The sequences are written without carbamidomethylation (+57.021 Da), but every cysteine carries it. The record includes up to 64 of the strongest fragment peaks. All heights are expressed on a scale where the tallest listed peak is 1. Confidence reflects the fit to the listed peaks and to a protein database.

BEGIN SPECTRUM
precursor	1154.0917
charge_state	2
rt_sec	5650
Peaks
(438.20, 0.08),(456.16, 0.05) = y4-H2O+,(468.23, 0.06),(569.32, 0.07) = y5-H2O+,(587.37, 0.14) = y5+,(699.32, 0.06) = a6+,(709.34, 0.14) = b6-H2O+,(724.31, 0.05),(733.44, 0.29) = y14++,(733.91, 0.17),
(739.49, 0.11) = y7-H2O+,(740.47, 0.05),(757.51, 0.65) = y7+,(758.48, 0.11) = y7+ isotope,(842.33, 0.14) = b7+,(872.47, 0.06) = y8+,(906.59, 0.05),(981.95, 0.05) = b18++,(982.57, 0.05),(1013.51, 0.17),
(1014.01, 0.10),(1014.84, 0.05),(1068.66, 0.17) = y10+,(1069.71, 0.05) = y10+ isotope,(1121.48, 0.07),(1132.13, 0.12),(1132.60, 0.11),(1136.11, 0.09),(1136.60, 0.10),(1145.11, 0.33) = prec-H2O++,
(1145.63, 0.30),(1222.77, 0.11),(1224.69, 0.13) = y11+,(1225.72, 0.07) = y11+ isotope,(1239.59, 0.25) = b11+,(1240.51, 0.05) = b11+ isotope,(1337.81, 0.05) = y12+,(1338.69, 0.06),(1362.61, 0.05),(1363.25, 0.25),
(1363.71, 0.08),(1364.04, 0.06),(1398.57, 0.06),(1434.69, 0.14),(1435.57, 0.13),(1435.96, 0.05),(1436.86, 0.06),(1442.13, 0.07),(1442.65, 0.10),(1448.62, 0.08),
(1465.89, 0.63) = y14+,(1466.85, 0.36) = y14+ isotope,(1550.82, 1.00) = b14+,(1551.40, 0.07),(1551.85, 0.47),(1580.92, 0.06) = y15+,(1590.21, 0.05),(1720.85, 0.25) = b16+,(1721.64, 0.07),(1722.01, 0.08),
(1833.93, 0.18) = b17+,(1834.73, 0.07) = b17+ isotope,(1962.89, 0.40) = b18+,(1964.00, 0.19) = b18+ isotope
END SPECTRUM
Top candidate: FSVYTEDGAIRPVDAVLETPK [confident]
Taxon: Prymnesium parvum; Neutral mass: 2306.169 Da; Order not shown by the fragments: F1-E6, G8-A9, P12-V13, A15-V16, T19-K21

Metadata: Sample: Prymnesium parvum. The sample: strain: 12B1; material: lyophilized cell pellet; extract: tryptic peptides (urea/SDS lysate). Cleaved with trypsin. Acquisition: CID on Orbitrap Fusion. Fragment tolerance: 0.5 m/z.